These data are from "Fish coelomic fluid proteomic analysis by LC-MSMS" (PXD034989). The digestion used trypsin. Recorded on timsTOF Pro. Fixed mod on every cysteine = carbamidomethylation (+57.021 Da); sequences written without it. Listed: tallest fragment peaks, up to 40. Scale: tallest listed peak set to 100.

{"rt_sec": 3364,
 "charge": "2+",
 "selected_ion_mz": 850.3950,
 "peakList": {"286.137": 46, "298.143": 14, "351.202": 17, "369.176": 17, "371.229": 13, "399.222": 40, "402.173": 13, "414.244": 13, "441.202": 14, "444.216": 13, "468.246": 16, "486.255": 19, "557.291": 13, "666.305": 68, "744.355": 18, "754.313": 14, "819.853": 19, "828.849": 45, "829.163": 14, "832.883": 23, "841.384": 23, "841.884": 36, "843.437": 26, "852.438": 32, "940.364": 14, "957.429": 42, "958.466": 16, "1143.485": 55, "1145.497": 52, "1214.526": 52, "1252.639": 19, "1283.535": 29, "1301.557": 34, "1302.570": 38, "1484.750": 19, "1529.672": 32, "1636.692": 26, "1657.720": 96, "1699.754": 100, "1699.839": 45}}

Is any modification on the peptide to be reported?
Nope.

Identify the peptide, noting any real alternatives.
AVDLSAGEQYGEEFGK (confidence 99%)

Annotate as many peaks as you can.
286.14 b3 | 351.20 y3 | 371.23 a4 | 399.22 b4 | 468.25 b5-H2O | 486.26 b5 | 557.29 b6 | 666.31 y6 | 841.38 p-H2O++ | 841.88 p-NH3++ | 957.43 y8 | 1143.49 y10 | 1214.53 y11 | 1283.54 y12-H2O | 1301.56 y12 | 1302.57 y12 M+1 | 1529.67 y14

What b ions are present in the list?
b3, b4, b5 and b6.